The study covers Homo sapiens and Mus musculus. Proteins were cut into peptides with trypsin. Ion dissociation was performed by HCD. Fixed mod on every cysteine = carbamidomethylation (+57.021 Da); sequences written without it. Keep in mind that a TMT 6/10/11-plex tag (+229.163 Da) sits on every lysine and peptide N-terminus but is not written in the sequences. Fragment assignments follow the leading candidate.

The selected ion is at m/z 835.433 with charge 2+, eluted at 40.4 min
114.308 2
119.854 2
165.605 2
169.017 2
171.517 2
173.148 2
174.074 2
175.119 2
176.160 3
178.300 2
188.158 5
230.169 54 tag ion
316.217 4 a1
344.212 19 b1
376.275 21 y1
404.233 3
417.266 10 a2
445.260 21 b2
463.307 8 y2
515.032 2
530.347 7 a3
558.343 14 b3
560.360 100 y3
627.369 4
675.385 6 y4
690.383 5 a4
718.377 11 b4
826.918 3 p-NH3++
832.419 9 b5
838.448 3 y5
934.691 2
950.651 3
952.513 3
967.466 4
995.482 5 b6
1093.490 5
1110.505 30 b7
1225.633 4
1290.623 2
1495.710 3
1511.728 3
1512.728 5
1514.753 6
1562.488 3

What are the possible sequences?
NTLCNYDPSK - 0.99

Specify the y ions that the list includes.
y1, y2, y3, y4 and y5.

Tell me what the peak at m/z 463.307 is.
What appears at m/z 463.307 is y2, namely the last 2 residues (SK), charge 1+.

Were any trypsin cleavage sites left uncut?
Missed sites: 0.